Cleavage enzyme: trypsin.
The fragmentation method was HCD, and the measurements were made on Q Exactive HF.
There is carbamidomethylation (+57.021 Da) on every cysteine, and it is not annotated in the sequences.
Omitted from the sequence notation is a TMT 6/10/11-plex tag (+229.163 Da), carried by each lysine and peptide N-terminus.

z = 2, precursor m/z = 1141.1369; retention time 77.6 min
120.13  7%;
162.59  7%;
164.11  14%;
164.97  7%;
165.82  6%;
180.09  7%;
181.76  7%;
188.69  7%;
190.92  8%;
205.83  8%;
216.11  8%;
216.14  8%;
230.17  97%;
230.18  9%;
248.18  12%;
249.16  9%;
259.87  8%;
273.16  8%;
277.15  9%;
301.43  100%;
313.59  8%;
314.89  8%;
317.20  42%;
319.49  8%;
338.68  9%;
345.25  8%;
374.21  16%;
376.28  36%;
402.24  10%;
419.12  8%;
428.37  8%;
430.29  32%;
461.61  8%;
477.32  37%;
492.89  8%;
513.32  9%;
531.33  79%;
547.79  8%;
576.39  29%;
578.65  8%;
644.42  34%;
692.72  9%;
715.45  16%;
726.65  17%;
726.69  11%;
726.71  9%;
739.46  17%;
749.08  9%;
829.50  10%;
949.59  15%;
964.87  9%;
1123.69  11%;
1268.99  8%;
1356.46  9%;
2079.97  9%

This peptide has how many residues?
A total of 16 residues.

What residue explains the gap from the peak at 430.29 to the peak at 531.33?
The distance between the peaks is 101.04, which fits the residue mass of threonine (T), 101.05.

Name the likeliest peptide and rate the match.
1. SITIANQTNCPLYVTK: 0.99

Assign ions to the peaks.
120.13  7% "unassigned";
162.59  7% "unassigned";
164.11  14% "unassigned";
164.97  7% "unassigned";
165.82  6% "unassigned";
180.09  7% "unassigned";
181.76  7% "unassigned";
188.69  7% "unassigned";
190.92  8% "unassigned";
205.83  8% "unassigned";
216.11  8% "unassigned";
216.14  8% "unassigned";
230.17  97% "tag ion";
230.18  9% "unassigned";
248.18  12% "unassigned";
249.16  9% "unassigned";
259.87  8% "unassigned";
273.16  8% "unassigned";
277.15  9% "unassigned";
301.43  100% "unassigned";
313.59  8% "unassigned";
314.89  8% "unassigned";
317.20  42% "b1";
319.49  8% "unassigned";
338.68  9% "unassigned";
345.25  8% "unassigned";
374.21  16% "internal PLY";
376.28  36% "y1";
402.24  10% "unassigned";
419.12  8% "unassigned";
428.37  8% "unassigned";
430.29  32% "b2";
461.61  8% "unassigned";
477.32  37% "y2";
492.89  8% "unassigned";
513.32  9% "b3-18";
531.33  79% "b3";
547.79  8% "unassigned";
576.39  29% "y3";
578.65  8% "unassigned";
644.42  34% "b4";
692.72  9% "unassigned";
715.45  16% "b5";
726.65  17% "unassigned";
726.69  11% "unassigned";
726.71  9% "unassigned";
739.46  17% "y4";
749.08  9% "unassigned";
829.50  10% "b6";
949.59  15% "y6";
964.87  9% "unassigned";
1123.69  11% "unassigned";
1268.99  8% "unassigned";
1356.46  9% "unassigned";
2079.97  9% "unassigned"